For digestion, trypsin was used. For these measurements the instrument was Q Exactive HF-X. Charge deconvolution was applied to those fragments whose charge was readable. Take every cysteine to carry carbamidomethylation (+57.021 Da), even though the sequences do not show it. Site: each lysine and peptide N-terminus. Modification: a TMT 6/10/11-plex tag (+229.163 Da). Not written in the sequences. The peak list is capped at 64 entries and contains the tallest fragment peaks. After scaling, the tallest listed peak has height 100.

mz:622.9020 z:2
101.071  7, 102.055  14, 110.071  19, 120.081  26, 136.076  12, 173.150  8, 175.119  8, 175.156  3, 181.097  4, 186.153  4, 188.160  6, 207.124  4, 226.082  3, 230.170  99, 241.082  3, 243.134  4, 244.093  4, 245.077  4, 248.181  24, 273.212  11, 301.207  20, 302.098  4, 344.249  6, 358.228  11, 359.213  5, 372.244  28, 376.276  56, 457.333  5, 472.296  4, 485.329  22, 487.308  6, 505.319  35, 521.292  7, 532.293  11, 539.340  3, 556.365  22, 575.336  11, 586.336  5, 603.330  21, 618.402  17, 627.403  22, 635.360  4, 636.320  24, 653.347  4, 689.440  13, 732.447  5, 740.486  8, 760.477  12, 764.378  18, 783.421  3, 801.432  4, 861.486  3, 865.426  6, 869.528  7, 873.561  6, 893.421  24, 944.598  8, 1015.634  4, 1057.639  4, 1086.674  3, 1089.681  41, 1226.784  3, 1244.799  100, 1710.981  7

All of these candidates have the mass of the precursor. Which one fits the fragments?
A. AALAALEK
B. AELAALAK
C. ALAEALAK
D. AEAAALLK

(A)

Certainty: 99%
Matched peaks: 102.06 [Imm-E], 230.17 [whole tag], 273.21 [a1], 301.21 [b1], 344.25 [a2], 372.24 [b2], 376.28 [y1], 457.33 [a3], 485.33 [b3], 487.31 [y2-18], 505.32 [y2], 556.37 [b4], 618.40 [y3], 627.40 [b5], 689.44 [y4], 740.49 [b6], 760.48 [y5], 869.53 [b7], 873.56 [y6], 944.60 [y7], 1244.80 [prec]